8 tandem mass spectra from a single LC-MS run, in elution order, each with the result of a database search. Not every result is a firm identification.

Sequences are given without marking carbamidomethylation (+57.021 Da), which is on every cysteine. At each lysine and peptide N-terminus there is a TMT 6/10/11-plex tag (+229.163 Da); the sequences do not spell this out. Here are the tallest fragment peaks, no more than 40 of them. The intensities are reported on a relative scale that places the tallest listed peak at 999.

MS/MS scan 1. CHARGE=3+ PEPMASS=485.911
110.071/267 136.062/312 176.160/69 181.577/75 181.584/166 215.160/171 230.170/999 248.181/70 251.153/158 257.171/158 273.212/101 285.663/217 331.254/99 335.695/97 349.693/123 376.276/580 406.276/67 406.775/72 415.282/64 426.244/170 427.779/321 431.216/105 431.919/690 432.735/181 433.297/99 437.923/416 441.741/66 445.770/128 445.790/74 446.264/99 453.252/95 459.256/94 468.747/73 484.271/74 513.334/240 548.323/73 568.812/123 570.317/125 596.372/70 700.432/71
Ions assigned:
376.276: y1 +K
513.334: y2 +H
257.171: y2^2
251.153: b2^2 +RD
596.372: y3-CH4SO
484.271: b2-NH3
570.317: b3-H3PO4
285.663: b3-H3PO4^2
349.693: b4-H3PO4^2
453.252: precursor-H3PO4^3
110.071: immonium H
230.170: intact tag
Sequences that fit:
  RDS[Phospho]QM[Oxidation]HK | very high, 99%
Source protein: Bromodomain protein 2, putative (PF3D7_1212900, Q8I5S4)

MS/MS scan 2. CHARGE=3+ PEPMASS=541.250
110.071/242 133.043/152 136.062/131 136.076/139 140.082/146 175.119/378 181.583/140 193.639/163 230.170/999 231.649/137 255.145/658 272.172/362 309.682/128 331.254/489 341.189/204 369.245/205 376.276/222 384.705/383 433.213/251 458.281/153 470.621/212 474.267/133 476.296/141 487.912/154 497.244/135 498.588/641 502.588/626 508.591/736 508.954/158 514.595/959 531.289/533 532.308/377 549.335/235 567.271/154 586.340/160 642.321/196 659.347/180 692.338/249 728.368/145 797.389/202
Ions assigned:
175.119: y1 +R
272.172: y2 +P
474.267: y4 +TT
531.289: y5 +G
659.347: y6 +Q
193.639: b1^2 +R
549.335: b2 +Y
255.145: y2-NH3
642.321: y6-NH3
728.368: y7-H3PO4
532.308: b2-NH3
692.338: b3-NH3
433.213: b5-H3PO4^2
497.244: b6-H3PO4^2
508.591: precursor-H3PO4^3
133.043: immonium C(cam)
136.076: immonium Y
230.170: intact tag
Sequences that fit:
  RYCSS[Phospho]QGTTPR | high, 95%
Source protein: Zinc finger protein, putative (PF3D7_1433400, Q8ILC9)

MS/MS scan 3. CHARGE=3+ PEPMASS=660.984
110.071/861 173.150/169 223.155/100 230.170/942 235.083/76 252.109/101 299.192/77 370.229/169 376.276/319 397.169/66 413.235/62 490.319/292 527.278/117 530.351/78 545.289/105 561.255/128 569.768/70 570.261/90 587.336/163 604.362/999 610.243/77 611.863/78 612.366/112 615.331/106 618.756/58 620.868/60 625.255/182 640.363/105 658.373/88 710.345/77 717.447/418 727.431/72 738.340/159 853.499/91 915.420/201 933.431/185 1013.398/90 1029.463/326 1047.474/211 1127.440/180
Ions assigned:
376.276: y1 +K
490.319: y2 +N
604.362: y3 +N
717.447: y4 +I
397.169: b1 +S[Phospho]
625.255: b3 +NN
738.340: b4 +L
1013.398: b6 +CD
1127.440: b7 +N
587.336: y3-NH3
413.235: b2-H3PO4
527.278: b3-H3PO4
640.363: b4-H3PO4
915.420: b6-H3PO4
1029.463: b7-H3PO4
710.345: a4
252.109: internal-NH
110.071: immonium H
230.170: intact tag
Sequences that fit:
  S[Phospho]NNLCDNHINNK | very high, 99%
Source protein: CSTF domain-containing protein, putative (PF3D7_0933000, Q8I0W1)

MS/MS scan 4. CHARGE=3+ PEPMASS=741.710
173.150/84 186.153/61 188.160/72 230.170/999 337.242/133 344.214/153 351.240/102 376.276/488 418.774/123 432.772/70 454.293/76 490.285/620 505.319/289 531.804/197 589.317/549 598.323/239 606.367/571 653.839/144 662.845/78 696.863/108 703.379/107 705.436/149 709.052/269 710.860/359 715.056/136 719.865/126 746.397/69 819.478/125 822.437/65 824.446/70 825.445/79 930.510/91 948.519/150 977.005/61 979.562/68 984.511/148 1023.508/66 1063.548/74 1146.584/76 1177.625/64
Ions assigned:
376.276: y1 +K
505.319: y2 +E
606.367: y3 +T
705.436: y4 +V
819.478: y5 +N
948.519: y6 +E
1063.548: y7 +D
344.214: b1 +N
351.240: b2^2 +K
432.772: b3^2 +Y
979.562: b4 +D
490.285: b4^2
930.510: y6-H2O
1146.584: y8-H3PO4
531.804: b5-H3PO4^2
1177.625: b6-H3PO4
589.317: b6-H3PO4^2
653.839: b7-H3PO4^2
710.860: b8-H3PO4^2
709.052: precursor-H3PO4^3
230.170: intact tag
Sequences that fit:
  NKYDT[Phospho]DENVTEK | very high, 99%
Source protein: Uncharacterized protein (PF3D7_1464500, Q8IKJ2)

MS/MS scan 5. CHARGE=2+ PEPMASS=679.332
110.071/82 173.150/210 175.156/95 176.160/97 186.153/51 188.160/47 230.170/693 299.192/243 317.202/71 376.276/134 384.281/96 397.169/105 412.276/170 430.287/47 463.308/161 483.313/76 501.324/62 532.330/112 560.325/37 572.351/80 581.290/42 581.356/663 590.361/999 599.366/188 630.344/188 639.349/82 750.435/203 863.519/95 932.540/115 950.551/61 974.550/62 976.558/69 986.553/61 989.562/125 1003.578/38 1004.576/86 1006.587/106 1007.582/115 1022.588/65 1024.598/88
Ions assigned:
376.276: y1 +K
463.308: y2 +S
397.169: b1 +S[Phospho]
581.290: b3 +IA
532.330: y3-H3PO4
750.435: y5-H3PO4
863.519: y6-H3PO4
412.276: b2-H3PO4
483.313: b3-H3PO4
630.344: precursor-H3PO4^2
230.170: intact tag
Sequences that fit:
  S[Phospho]IAFS[Phospho]SK | high, 95%
Source protein: Pre-mRNA-splicing factor CEF1, putative (PF3D7_1033600, Q7KQL1)

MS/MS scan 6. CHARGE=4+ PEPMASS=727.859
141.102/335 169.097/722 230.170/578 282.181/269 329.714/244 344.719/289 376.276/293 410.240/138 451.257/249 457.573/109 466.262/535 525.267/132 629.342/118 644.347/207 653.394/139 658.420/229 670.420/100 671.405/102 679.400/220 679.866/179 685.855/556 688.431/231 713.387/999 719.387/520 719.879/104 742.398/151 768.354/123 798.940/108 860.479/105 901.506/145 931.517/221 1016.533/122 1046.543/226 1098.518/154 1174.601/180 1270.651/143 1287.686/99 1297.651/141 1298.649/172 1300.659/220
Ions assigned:
685.855: b9^2
457.573: b9^3
742.398: b10^2 +I
798.940: b11^2 +L
230.170: intact tag
Sequences that fit:
  IIDNHRYNDILLNDS[Phospho]NSANLER | very low, 35%
  IIDNHRYNDILLNDSNS[Phospho]ANLER | very low, 25%
  anything else | low, 40%

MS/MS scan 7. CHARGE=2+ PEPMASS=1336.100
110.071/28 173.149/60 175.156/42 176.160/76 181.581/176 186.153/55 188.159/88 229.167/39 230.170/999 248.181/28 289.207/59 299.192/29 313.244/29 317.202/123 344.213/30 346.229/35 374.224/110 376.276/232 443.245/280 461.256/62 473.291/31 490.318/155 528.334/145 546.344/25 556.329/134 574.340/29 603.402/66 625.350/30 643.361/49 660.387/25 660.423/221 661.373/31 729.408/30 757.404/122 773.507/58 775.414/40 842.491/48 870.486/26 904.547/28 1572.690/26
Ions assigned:
376.276: y1 +K
490.318: y2 +N
603.402: y3 +L
660.423: y4 +G
773.507: y5 +I
904.547: y6 +M
317.202: b1 +S
374.224: b2 +G
461.256: b3 +S
574.340: b4 +I
473.291: y2-NH3
443.245: b3-H2O
556.329: b4-H2O
643.361: b5-H3PO4
757.404: b6-H3PO4
870.486: b7-H3PO4
289.207: a1
346.229: a2
546.344: a4
230.170: intact tag
Sequences that fit:
  SGSIS[Phospho]NIS[Phospho]NCDENMIGLNK | high, 95%
Source protein: CCR4-associated factor 1 (PF3D7_0811300, C0H4T9)

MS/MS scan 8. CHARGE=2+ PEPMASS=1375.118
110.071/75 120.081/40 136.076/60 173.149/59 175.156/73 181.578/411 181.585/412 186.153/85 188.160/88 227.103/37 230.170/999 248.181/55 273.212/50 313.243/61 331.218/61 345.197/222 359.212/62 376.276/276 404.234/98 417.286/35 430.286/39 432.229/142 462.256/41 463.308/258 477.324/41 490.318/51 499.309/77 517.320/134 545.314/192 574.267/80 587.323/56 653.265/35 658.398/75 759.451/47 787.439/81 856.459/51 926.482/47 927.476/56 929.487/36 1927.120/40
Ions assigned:
376.276: y1 +K
463.308: y2 +S
926.482: y6
345.197: b1 +D
432.229: b2 +S
545.314: b3 +L
658.398: b4 +L
787.439: b5 +E
856.459: b6-H3PO4
404.234: a2
517.320: a3
120.081: immonium F
230.170: intact tag
Sequences that fit:
  DSLLES[Phospho]IDM[Oxidation]S[Phospho]VLDSNFDSK | low, 45%
  DSILES[Phospho]IDM[Oxidation]S[Phospho]VLDSNFDSK | low, 45%

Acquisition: Sample from Plasmodium falciparum 3D7. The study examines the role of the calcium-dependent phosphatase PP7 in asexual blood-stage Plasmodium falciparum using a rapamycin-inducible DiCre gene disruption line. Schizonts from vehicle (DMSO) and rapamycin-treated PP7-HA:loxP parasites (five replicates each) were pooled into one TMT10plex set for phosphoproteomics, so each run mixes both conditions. Recorded for this sample: strain: 3D7 DiCre PP7-HA:loxP; material: schizonts (saponin-lysed parasite pellet); medium: RPMI 1640 with Albumax II in human erythrocytes; extract: SMOAC phosphopeptide enrichment, basic reversed-phase fractionation; tmt channels: vehicle (DMSO) vs rapamycin-induced PP7 disruption, 5 each; fraction: fraction 4. Digest: trypsin. The instrument was Orbitrap Eclipse, and the fragmentation method was HCD.